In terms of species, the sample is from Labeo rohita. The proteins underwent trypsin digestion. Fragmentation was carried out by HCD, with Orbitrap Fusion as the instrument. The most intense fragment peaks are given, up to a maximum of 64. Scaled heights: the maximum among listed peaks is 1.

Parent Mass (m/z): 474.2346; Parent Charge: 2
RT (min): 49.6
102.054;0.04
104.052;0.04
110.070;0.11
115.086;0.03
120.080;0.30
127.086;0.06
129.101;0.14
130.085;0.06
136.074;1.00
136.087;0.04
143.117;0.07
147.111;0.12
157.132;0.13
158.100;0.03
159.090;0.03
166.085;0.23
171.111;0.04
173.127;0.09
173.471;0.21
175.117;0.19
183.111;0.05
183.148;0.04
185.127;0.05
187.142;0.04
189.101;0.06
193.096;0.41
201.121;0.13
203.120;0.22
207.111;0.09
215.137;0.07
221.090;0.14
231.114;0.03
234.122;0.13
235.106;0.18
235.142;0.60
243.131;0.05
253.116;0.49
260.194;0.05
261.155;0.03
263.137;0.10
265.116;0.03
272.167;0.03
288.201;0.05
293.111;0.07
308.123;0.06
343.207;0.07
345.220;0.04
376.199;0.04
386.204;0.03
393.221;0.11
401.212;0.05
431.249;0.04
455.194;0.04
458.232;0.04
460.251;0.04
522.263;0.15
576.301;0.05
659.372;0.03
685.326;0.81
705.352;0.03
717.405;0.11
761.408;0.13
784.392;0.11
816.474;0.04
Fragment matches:
175.117  y1
393.221  y3
522.263  y4
685.326  y5
784.392  y6
263.137  b2
376.199  y3-NH3
235.142  a2
265.116  int(YE-CO)
293.111  int(YE)
102.054  immonium E
120.080  immonium F
136.074  immonium Y
Leading candidate: YVYEFAR
P(correct): 98%
Modified residues: none
Molecular formula: C46H62N10O12
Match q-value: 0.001
Measured neutral mass: 946.455 Da
Stretches of unproven order: F5-A6